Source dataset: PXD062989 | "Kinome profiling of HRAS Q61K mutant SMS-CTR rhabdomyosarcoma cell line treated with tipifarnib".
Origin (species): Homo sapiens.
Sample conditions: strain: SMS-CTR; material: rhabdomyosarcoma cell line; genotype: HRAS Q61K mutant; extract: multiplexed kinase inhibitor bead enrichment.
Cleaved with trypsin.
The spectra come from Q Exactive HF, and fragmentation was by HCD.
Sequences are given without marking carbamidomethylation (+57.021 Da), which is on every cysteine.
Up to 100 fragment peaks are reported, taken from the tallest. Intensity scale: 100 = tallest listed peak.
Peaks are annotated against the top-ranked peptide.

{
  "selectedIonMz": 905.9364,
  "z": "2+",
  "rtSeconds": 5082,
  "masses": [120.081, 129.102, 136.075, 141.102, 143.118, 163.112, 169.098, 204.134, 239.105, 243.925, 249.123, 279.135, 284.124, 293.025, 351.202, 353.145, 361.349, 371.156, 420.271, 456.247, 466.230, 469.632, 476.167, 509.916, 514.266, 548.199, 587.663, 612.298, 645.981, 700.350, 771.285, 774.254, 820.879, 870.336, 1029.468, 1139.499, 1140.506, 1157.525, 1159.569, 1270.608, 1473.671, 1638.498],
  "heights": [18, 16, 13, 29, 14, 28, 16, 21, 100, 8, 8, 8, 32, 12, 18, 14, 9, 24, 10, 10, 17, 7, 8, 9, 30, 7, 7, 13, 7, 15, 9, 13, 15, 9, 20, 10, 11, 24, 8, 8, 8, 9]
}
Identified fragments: 120.081 -> immonium F; 129.102 -> y1-H2O; 136.075 -> immonium Y; 143.118 -> a2; 204.134 -> y2; 284.124 -> internal PAD; 351.202 -> y3; 371.156 -> internal PADS; 514.266 -> y4; 612.298 -> internal PADSIQ; 700.350 -> y5; 820.879 -> y14 2+; 1029.468 -> y8; 1140.506 -> y9-NH3; 1157.525 -> y9; 1270.608 -> y10
Leading candidate: VAPADSIQAEEWYFGK
Probability: 0.99
PTMs: none; Molecular formula: C84H119N19O26; Monoisotopic mass: 1809.8574 Da; Intensity explained: 43%; Cleavages seen: 8 of 15; Protein match: Tyrosine-protein kinase Yes (YES1, P07947); Protein positions: 147-162; Specificity: one end was not made by the enzyme